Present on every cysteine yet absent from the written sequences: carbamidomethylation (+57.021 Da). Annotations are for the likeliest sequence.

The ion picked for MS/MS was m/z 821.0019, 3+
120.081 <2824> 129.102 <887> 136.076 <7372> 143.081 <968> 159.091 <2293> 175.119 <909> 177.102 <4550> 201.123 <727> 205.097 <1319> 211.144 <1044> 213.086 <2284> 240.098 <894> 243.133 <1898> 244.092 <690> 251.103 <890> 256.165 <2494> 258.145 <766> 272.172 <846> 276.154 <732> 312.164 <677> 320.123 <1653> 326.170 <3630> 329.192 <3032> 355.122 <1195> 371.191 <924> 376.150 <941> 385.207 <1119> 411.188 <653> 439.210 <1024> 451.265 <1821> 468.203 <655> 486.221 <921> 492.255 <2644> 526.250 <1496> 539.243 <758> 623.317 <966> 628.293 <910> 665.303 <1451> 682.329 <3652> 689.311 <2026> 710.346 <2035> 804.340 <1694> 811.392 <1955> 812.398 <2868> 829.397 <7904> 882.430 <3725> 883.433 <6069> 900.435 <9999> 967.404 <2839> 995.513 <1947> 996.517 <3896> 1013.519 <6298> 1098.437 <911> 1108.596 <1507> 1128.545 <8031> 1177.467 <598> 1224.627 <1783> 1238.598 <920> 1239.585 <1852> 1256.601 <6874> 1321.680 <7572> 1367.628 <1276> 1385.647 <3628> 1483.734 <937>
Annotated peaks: {"y2 +EK": 276.154, "y4 +SY": 526.250, "y5 +Y": 689.311, "y6 +D": 804.340, "y7 +Y": 967.404, "y8 +M": 1098.437, "b2 +GF": 205.097, "b3 +D": 320.123, "b10": 1177.467, "y1-H2O": 129.102, "y2-H2O": 258.145, "a2": 177.102, "immonium F": 120.081, "immonium Y": 136.076, "immonium W": 159.091}
Likeliest peptide: GFDIGNHFCEWMYDYSYEK
Confidence in the match: confident
Modified residues: only the fixed ones | Chemical formula: C113H145N25O34S2 | Calculated mass: 2459.9827 Da | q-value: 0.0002 | Order not shown by the fragments: G1-F2, I4-E10, S16-Y17, E18-K19

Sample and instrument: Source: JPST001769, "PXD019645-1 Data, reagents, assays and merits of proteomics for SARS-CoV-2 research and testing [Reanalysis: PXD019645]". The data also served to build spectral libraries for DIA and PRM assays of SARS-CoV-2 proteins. For digestion, trypsin was used. What were the spectra measured on? Orbitrap Fusion Lumos.